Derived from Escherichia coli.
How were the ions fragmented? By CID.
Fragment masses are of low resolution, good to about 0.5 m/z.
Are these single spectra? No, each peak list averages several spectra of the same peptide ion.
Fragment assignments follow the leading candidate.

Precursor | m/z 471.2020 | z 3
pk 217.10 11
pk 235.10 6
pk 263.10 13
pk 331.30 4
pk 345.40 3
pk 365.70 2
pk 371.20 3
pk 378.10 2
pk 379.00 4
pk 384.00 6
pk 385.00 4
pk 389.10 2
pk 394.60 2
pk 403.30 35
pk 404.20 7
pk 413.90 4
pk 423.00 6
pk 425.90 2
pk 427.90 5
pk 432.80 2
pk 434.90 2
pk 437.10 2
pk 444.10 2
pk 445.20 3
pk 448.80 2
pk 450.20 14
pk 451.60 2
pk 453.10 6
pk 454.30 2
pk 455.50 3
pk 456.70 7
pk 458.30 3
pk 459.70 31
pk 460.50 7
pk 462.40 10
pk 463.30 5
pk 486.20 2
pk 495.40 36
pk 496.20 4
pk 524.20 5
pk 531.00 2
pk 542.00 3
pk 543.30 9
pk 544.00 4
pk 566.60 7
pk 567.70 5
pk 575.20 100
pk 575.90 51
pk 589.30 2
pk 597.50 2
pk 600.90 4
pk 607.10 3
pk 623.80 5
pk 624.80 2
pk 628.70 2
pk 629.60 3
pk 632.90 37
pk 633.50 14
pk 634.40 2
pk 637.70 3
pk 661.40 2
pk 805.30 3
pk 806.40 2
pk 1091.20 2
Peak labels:
453.10	y3
524.20	y4
805.30	y7
403.30	y7++
459.70	y8++
495.40	y9++
575.20	y10++
632.90	y11++
263.10	b2
423.00	b3
607.10	b5
235.10	a2
454.30	y3 iso1
Proposed sequence: FDC(cam)ALGSHAM(ox)MR
Assignment confidence: 0.55
Lower-ranked matches: FDC(cam)ALGSHAMM(ox)R 0.45
The peaks do not settle the modification site.
Source protein: Putative acyl-CoA dehydrogenase AidB (aidB, P33224); Residues: 300-311